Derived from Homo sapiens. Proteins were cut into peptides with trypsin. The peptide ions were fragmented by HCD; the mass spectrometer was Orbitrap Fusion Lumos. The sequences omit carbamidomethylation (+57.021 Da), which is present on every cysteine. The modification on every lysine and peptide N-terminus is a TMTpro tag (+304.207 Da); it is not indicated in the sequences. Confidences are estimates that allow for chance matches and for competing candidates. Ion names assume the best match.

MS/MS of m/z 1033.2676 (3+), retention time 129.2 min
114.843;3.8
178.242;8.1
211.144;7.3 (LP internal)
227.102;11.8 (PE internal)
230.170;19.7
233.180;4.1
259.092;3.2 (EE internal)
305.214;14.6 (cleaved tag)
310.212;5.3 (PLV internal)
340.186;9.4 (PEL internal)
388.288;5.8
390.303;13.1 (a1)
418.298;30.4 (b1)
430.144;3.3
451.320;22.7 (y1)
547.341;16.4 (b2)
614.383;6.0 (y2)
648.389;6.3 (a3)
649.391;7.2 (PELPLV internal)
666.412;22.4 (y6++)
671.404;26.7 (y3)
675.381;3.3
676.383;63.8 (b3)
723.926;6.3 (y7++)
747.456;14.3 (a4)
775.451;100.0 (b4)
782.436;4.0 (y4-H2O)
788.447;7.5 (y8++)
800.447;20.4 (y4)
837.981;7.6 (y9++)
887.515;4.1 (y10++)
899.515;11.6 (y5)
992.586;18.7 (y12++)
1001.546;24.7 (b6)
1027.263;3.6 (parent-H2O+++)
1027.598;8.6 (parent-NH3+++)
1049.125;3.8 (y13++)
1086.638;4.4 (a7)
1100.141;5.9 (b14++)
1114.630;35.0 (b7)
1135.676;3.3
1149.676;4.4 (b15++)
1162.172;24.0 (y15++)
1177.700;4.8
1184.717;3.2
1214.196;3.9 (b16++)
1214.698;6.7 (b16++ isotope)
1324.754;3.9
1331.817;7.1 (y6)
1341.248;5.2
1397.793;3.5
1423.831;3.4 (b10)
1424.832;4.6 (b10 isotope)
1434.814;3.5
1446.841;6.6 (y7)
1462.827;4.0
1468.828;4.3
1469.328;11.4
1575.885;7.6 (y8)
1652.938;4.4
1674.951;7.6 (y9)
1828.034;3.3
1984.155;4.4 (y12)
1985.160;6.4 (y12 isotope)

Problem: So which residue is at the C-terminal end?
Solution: K, lysine.

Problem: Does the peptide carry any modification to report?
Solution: No reportable modification.

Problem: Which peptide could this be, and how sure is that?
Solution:
1) IEEVPELPLVVEDKVEGYK	0.99